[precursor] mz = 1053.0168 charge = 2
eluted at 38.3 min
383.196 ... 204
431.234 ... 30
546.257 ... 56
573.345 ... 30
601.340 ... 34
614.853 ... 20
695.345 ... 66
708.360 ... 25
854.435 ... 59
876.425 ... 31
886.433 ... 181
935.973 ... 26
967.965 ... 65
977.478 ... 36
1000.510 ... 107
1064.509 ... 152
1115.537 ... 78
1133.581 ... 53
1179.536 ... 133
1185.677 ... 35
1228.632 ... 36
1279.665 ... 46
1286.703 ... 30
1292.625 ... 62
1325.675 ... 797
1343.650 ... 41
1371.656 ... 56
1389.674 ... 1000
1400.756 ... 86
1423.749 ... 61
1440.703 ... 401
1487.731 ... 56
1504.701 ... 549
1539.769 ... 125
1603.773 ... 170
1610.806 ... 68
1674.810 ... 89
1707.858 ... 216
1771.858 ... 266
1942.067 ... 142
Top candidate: GIYPAVDPLDSTS[Formyl]TM[Oxidation]LQPR - low, 55%; alternatively GIYPAVDPLDSTST[Formyl]M[Oxidation]LQPR - very low, 25%; alternatively another sequence or form - very low, 20%
The doubt is over which residue is modified.
Precursor neutral mass: 2104.019 Da
What each peak is under the best match:
383.196 ... 204 "internal-PAVD"
431.234 ... 30 "b4+"
546.257 ... 56 "unassigned"
573.345 ... 30 "a6+"
601.340 ... 34 "b6+"
614.853 ... 20 "unassigned"
695.345 ... 66 "y12++"
708.360 ... 25 "unassigned"
854.435 ... 59 "y16-CH4SO++"
876.425 ... 31 "y7+"
886.433 ... 181 "y16++"
935.973 ... 26 "y17-CH4SO++"
967.965 ... 65 "y17++"
977.478 ... 36 "y8+"
1000.510 ... 107 "y9-CH4SO+"
1064.509 ... 152 "y9+"
1115.537 ... 78 "y10-CH4SO+"
1133.581 ... 53 "unassigned"
1179.536 ... 133 "y10+"
1185.677 ... 35 "unassigned"
1228.632 ... 36 "unassigned"
1279.665 ... 46 "unassigned"
1286.703 ... 30 "unassigned"
1292.625 ... 62 "y11+"
1325.675 ... 797 "y12-CH4SO+"
1343.650 ... 41 "unassigned"
1371.656 ... 56 "y12-H2O+"
1389.674 ... 1000 "y12+"
1400.756 ... 86 "unassigned"
1423.749 ... 61 "unassigned"
1440.703 ... 401 "y13-CH4SO+"
1487.731 ... 56 "unassigned"
1504.701 ... 549 "y13+"
1539.769 ... 125 "y14-CH4SO+"
1603.773 ... 170 "y14+"
1610.806 ... 68 "y15-CH4SO+"
1674.810 ... 89 "y15+"
1707.858 ... 216 "y16-CH4SO+"
1771.858 ... 266 "y16+"
1942.067 ... 142 "unassigned"

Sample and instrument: Organism of origin: Arabidopsis thaliana. The sample: strain: Col-0; time: 2.5 weeks growth; medium: soil, 16 hour photoperiod. Protein digestion was performed with trypsin. Data were collected on Q Exactive.